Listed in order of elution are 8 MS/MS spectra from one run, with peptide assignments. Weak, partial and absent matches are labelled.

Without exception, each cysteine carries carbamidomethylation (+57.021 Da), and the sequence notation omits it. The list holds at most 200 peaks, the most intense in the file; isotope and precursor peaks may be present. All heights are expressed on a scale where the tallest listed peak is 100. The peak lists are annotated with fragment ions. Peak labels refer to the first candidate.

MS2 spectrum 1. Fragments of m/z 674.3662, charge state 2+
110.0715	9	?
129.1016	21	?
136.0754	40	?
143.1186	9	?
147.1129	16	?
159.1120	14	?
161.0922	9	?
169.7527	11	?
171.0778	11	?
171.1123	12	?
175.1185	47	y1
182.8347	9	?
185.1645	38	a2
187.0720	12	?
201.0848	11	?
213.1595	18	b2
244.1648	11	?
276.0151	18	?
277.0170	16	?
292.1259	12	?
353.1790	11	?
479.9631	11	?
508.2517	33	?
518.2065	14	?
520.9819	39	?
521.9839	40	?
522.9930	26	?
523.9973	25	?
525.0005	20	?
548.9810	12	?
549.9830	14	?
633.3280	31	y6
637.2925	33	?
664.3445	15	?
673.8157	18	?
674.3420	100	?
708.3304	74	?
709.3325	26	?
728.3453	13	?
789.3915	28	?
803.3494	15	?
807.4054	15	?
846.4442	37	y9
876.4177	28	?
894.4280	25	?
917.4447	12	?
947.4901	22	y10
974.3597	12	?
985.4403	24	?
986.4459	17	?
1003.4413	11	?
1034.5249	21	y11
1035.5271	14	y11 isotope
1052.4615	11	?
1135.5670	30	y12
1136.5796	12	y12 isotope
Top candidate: LVTSTGGVGTVSNR
Probability correct: 0.90
Modified residues: none
Matched intensity: 22%
Cleavages seen: 6 of 13

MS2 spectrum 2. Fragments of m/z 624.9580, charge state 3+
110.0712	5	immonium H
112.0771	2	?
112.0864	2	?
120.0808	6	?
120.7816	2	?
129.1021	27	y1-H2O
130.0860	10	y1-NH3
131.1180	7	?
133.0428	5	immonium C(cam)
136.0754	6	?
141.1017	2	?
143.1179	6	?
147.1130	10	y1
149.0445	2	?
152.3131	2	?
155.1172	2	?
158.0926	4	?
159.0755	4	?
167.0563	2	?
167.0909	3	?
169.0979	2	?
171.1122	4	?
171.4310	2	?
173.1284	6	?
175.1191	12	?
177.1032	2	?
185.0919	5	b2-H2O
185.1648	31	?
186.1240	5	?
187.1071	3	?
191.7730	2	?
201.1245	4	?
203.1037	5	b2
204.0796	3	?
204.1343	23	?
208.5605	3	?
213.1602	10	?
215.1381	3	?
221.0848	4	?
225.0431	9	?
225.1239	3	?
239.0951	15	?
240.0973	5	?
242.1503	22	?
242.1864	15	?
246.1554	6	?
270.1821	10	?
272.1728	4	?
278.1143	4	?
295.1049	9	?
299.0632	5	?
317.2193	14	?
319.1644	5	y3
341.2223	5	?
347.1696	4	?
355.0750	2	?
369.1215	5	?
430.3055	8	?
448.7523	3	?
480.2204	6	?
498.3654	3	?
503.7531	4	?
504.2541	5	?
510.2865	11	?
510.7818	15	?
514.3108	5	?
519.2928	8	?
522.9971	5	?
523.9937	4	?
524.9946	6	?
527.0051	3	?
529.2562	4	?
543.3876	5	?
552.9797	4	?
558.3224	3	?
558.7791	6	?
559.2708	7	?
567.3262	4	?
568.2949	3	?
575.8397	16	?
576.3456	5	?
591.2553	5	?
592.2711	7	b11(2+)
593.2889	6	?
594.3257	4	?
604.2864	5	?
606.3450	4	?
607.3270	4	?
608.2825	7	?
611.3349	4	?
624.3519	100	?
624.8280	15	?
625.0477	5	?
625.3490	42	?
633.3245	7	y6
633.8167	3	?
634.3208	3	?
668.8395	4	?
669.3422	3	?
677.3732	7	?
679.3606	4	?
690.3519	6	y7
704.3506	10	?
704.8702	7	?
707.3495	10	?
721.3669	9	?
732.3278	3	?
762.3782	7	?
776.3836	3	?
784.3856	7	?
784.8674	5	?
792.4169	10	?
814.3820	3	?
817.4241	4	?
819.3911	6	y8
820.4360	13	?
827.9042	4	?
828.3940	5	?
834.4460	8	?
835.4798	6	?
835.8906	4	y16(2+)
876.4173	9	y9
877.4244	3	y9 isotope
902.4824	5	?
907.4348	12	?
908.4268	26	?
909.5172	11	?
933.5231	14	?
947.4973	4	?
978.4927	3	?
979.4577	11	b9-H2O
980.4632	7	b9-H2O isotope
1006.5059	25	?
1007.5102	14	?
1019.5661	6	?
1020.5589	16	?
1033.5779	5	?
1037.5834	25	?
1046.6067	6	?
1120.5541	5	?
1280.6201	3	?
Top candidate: TTVGPHCMLGEGSQVGDK
Probability correct: 0.90
Modified residues: only the fixed ones
Matched intensity: 12%
Cleavages seen: 7 of 17

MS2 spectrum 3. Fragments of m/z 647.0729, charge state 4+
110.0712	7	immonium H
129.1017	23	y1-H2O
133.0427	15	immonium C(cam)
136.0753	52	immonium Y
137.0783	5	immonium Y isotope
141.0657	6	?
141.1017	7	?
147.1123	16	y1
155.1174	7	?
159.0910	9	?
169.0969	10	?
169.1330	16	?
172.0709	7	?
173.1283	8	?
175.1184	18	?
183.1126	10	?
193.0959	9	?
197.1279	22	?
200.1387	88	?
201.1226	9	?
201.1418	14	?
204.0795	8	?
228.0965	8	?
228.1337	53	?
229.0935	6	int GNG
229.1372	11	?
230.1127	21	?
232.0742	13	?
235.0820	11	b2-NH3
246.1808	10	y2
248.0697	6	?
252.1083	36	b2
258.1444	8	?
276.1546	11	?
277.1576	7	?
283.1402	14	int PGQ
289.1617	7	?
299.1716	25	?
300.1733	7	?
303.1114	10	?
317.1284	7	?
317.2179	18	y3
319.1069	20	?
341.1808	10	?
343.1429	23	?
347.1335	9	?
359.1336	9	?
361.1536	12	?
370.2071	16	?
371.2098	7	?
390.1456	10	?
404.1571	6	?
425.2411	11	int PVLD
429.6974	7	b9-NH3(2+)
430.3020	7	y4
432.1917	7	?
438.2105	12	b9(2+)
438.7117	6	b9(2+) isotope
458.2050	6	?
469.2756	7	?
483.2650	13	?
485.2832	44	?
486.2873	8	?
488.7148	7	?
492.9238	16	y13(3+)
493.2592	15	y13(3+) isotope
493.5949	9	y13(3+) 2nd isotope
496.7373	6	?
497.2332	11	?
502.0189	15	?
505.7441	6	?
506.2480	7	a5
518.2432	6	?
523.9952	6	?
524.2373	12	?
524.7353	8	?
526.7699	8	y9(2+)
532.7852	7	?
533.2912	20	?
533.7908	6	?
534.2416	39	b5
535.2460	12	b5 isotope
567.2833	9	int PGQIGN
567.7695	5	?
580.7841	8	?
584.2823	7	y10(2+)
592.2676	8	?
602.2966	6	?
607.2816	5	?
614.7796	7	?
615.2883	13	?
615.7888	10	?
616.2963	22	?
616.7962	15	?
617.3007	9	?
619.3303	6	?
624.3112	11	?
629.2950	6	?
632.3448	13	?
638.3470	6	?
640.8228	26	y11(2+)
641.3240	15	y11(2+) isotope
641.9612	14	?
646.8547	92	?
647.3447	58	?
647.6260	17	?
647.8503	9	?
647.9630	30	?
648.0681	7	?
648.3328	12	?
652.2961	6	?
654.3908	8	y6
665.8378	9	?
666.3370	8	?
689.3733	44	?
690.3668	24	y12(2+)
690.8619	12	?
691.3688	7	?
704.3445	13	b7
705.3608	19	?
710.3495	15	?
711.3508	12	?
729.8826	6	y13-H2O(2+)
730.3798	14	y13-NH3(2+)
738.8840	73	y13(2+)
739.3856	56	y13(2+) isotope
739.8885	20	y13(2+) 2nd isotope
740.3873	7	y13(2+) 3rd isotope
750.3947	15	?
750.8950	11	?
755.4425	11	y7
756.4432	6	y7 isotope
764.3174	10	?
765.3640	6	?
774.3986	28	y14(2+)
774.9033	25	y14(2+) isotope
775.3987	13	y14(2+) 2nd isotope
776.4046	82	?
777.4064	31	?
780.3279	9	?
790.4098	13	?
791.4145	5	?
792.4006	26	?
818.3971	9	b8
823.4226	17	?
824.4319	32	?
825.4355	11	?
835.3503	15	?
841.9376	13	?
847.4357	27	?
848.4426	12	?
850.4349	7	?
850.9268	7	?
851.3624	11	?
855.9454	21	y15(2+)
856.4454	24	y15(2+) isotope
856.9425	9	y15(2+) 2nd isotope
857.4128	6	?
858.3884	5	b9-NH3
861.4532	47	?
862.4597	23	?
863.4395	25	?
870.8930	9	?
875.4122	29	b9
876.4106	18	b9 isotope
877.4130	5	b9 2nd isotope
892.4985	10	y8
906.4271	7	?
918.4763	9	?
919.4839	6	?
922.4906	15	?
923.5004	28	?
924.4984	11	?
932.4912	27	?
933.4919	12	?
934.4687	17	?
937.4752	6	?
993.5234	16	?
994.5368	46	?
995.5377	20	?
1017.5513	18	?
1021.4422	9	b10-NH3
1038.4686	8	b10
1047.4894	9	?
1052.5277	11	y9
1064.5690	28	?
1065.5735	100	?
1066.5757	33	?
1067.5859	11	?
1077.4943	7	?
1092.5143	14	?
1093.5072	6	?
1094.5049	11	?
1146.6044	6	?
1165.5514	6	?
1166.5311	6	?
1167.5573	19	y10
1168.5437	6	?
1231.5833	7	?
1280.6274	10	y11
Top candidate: NHPGQIGNGYAPVLDCHTSHIAVK
Probability correct: 0.99
Modified residues: only the fixed ones
Matched intensity: 29%
Cleavages seen: 18 of 23
Likely also present: NIAAVIYRDEK (2+, m/z 646.36): b2 228.13, y2 276.15, b3 299.17, b4 370.21, b5 469.28, y5 710.35, y9 1064.57

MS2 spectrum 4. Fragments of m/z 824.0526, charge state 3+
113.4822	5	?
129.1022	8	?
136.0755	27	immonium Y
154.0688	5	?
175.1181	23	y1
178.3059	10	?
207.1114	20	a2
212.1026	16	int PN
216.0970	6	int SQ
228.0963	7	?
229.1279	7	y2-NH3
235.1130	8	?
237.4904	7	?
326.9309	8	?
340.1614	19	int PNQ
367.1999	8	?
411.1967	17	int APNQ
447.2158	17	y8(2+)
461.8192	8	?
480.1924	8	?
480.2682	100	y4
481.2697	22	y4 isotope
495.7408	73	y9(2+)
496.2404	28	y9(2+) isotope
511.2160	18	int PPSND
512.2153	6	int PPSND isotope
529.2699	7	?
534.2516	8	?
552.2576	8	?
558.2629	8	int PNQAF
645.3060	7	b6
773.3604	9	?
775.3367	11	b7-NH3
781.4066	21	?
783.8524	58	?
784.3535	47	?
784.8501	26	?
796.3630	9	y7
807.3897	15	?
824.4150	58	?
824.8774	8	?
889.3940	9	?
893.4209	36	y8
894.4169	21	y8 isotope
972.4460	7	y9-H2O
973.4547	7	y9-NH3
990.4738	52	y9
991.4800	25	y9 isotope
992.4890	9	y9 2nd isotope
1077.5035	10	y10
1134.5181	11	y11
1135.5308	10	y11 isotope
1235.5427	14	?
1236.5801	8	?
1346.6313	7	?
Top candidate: YAPNQAFSQVETGSPPSNDPHAR
Probability correct: 0.90
Modified residues: none
Matched intensity: 62%
Cleavages seen: 8 of 22

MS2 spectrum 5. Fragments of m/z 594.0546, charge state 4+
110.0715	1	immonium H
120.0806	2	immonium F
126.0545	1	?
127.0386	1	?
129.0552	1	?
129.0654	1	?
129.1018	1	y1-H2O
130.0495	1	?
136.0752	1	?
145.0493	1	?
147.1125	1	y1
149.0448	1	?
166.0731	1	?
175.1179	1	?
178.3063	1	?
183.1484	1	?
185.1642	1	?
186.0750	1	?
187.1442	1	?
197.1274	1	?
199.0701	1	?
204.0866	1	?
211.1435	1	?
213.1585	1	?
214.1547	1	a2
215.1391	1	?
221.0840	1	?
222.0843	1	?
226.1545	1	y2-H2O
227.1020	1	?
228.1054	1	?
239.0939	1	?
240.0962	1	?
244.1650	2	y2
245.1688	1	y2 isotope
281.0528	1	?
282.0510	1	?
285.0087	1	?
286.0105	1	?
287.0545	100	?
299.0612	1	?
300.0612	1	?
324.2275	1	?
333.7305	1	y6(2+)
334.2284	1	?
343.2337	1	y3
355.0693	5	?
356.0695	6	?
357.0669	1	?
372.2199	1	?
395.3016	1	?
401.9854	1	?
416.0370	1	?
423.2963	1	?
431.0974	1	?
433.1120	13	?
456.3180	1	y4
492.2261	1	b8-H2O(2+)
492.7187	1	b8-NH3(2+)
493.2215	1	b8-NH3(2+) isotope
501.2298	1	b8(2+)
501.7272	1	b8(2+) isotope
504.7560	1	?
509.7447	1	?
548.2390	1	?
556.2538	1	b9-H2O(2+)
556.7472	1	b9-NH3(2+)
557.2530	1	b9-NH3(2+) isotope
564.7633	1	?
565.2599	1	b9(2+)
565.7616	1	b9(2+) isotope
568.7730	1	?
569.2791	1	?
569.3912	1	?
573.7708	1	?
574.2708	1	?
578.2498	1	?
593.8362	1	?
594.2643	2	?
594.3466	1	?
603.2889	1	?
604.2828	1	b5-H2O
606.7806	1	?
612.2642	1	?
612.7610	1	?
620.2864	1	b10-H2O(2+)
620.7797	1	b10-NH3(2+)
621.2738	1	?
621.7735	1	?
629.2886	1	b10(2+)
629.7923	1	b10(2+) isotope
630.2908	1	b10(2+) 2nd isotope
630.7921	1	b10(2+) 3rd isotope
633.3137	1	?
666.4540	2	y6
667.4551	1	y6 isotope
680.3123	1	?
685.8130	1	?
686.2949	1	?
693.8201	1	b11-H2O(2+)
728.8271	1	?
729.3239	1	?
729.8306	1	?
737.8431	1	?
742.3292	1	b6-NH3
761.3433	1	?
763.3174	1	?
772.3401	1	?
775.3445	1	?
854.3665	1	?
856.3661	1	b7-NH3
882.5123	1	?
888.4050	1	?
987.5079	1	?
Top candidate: QLHQDHNQQQFSSEPILVPK
Probability correct: 0.60
Alternative assignments: another sequence or form 0.40

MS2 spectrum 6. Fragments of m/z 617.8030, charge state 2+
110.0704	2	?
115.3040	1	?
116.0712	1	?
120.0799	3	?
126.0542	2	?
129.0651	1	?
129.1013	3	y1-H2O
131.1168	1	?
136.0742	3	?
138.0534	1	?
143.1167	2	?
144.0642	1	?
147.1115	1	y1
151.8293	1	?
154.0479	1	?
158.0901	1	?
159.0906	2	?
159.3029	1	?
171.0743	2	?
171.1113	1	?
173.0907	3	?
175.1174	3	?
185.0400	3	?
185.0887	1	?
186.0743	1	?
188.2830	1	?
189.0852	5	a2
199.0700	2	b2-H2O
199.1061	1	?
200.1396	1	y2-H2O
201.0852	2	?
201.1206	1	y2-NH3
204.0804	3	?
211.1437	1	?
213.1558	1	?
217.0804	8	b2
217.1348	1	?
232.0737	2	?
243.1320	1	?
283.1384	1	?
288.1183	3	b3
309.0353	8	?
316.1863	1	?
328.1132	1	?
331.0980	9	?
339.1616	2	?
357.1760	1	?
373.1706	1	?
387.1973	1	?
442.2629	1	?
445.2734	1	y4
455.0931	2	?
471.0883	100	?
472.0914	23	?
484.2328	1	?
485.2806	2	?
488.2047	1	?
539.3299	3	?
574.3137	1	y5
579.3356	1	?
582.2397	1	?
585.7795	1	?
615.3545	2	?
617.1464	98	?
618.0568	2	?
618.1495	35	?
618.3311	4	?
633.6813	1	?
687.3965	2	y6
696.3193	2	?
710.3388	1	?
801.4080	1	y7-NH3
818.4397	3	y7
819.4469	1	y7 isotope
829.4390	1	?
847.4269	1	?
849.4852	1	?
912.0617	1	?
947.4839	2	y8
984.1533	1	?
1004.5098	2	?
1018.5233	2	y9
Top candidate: SEAEMLENIAK
Probability correct: 0.90
Modified residues: none
Matched intensity: 9%
Cleavages seen: 7 of 10

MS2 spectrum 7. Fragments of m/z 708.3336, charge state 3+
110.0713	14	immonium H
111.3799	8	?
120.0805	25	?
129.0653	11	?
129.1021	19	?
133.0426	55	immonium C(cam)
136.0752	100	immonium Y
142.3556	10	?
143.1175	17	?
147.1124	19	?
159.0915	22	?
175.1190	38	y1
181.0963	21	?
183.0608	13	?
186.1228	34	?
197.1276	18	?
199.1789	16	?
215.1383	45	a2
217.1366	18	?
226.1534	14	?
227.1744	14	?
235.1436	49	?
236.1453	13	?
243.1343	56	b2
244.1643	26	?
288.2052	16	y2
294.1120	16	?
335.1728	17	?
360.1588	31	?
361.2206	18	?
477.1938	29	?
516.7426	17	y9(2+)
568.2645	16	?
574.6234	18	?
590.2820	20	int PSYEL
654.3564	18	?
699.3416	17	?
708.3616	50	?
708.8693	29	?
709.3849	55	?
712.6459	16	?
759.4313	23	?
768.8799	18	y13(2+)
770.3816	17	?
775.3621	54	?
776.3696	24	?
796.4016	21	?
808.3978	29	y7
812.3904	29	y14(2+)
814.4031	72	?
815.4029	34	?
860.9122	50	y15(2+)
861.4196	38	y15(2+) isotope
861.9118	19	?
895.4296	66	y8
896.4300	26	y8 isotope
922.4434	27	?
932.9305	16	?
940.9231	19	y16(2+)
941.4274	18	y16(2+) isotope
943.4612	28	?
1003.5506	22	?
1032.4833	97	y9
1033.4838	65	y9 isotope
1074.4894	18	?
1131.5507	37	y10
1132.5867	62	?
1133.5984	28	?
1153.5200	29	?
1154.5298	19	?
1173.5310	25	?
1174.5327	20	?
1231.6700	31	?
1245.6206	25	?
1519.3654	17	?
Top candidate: IECPSYELVHSGNGYEIR
Probability correct: 0.99
Modified residues: only the fixed ones
Matched intensity: 39%
Cleavages seen: 10 of 17
Taxon: Arabidopsis thaliana

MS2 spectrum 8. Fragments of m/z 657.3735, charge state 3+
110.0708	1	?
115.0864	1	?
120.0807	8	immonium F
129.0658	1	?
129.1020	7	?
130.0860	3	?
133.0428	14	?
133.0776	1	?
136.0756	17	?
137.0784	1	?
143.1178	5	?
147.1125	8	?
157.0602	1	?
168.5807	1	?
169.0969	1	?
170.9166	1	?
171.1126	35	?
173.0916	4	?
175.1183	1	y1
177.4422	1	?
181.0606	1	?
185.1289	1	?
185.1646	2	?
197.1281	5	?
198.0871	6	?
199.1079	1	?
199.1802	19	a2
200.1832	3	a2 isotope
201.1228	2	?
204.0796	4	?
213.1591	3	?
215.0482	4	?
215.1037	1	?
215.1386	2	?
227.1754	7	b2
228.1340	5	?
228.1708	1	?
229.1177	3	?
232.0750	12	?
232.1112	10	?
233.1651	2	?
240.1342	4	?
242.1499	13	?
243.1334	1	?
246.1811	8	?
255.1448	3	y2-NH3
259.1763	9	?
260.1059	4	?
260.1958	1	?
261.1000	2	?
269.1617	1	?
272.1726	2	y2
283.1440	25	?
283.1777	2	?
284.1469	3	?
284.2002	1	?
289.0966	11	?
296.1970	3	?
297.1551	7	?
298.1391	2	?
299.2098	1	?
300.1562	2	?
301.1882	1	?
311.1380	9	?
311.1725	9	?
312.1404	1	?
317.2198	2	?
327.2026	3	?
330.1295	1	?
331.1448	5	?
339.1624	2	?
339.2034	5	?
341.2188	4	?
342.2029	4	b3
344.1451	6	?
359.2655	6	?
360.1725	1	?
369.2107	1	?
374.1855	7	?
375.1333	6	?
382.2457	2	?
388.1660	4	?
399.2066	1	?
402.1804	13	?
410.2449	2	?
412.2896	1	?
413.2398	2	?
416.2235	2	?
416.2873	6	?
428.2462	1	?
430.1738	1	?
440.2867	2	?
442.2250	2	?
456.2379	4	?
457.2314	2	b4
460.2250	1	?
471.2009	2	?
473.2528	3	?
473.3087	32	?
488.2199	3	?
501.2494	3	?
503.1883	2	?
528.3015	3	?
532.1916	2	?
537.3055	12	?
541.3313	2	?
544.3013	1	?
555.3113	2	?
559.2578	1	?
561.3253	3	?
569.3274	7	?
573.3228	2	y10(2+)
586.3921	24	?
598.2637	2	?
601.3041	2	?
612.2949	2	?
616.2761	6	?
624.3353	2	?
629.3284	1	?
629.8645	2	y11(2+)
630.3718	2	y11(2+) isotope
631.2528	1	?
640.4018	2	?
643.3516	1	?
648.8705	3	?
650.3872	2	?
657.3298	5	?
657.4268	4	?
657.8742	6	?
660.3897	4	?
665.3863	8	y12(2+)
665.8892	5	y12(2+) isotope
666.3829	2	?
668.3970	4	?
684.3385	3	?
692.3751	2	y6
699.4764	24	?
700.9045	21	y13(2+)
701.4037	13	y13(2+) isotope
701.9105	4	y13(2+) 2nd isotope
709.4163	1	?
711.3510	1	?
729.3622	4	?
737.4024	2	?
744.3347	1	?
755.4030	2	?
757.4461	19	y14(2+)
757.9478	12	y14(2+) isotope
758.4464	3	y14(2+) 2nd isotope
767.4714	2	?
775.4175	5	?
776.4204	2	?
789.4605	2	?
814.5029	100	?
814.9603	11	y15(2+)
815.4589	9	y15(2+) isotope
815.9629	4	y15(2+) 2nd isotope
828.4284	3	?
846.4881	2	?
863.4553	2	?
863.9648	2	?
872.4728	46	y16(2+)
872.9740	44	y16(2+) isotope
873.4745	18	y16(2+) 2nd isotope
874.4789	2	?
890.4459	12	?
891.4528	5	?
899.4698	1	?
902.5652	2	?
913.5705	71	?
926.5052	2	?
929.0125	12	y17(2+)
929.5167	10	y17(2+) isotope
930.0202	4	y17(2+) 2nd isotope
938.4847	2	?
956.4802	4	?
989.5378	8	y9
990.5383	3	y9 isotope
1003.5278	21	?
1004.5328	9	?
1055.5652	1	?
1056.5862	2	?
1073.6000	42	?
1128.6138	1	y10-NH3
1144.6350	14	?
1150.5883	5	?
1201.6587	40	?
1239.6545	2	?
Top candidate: LLDDLAALRPTVFSSVPR
Probability correct: 0.99
Modified residues: none
Matched intensity: 25%
Cleavages seen: 12 of 17
Likely also present: LGACVDLLGGLVK (2+, m/z 657.88): y1 147.11, b2 171.11, b3 242.15, y2 246.18, y3 359.27, b4 402.18, y4 416.29, y5 473.31, b5 501.25, y6 586.39, b6 616.28, y7 699.48, b7 729.36, y8 814.50, b9 899.47, y9 913.57, y10 1073.60, y11 1144.64, y12 1201.66

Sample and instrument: In terms of species, the sample is from Arabidopsis thaliana. Two-week-old PRR9:PRR9-GFP seedlings, 5 h blue light; GFP-Trap immunoprecipitation, on-bead trypsin digestion; 20 cm EASY-Spray C18 nanoLC, 75 min gradient; Orbitrap Fusion Lumos DDA with HCD; Proteome Discoverer 2.4 with phosphorylation as variable modification. Recorded for this sample: genotype: PRR9:PRR9-GFP transgenic; material: seedlings; treatment: blue light 40 µmol m-2 s-1; time: 5 h blue light from ZT0 (ZT5); medium: MS medium with 3% sucrose; extract: GFP-Trap immunoprecipitation of PRR9-GFP, on-bead trypsin digest. Proteins were cut into peptides with trypsin. Data were collected with HCD fragmentation on Orbitrap Fusion Lumos.